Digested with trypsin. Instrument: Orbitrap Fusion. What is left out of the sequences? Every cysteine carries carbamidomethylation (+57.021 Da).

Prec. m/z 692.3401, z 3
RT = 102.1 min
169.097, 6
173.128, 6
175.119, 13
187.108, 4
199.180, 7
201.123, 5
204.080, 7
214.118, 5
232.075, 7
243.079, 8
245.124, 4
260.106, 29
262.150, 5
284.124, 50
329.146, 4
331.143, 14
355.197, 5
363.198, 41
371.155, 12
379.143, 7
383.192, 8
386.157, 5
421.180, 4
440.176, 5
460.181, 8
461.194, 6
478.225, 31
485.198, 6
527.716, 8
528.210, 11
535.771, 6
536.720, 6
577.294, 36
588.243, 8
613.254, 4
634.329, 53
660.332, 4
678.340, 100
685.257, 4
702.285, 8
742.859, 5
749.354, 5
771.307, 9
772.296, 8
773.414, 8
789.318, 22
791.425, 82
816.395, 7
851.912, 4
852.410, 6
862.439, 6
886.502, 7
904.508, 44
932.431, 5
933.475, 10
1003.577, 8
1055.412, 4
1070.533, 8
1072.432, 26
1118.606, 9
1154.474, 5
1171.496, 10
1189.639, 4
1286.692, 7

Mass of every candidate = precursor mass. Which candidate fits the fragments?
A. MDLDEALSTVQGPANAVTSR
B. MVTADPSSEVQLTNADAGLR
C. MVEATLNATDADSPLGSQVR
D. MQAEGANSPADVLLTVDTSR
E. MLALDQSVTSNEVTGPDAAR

D
b and y ions matched in the spectrum: 3 for A, 2 for B, 1 for C, 20 for D and 1 for E.

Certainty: high
Fragment assignments:
y6: 678.340
y7: 791.425
internal PAD: 284.124
y8: 904.508
y3: 363.198
y5: 577.294
y4: 478.225
b2: 260.106
b11: 1072.432
b8: 789.318
b3: 331.143
y1: 175.119
internal SPAD: 371.155
b12: 1171.496
y10: 1118.606
b8-H2O: 771.307
b4: 460.181
y9: 1003.577
b8-NH3: 772.296
b6: 588.243
y7-H2O: 773.414
b7: 702.285
internal PADV: 383.192
b2-NH3: 243.079
y12: 1286.692
y8-H2O: 886.502
internal PA: 169.097
internal TV-CO: 173.128
y4-NH3: 461.194
b12-NH3: 1154.474
y2: 262.150
internal TV: 201.123
y2-NH3: 245.124
y6-H2O: 660.332
y11: 1189.639
b7-NH3: 685.257
b11-NH3: 1055.412
internal QAE: 329.146
Another precursor seems to contribute: GGVCAFVDAEHALDPQYAR [z=3] - b3 214.118, y5 634.329, y6 749.354, y7 862.439, y8 933.475, y9 1070.533